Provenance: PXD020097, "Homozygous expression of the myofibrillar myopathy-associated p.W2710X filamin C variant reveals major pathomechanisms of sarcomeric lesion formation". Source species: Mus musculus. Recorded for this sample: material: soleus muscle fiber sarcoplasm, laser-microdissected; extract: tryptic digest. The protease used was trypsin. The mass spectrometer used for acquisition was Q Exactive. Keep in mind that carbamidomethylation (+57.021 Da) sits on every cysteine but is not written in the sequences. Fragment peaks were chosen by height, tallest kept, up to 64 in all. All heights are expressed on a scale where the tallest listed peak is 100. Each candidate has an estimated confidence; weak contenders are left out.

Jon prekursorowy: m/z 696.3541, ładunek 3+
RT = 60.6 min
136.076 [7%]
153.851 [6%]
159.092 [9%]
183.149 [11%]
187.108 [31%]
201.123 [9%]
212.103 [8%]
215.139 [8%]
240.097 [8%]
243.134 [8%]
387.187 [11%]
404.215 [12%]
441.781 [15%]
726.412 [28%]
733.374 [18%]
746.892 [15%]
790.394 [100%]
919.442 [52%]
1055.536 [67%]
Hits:
- VKLEQQVDDLEGSLEQEK (0.90)
Mods: none
Formula: C88H147N23O35
Error: -1.2 ppm
Peak assignments:
- 201.123: internal SL
- 215.139: internal LE-CO
- 243.134: internal LE
- 387.187: y3-NH3
- 404.215: y3
- 726.412: b6
- 733.374: y6
- 790.394: y7
- 919.442: y8
- 1055.536: b9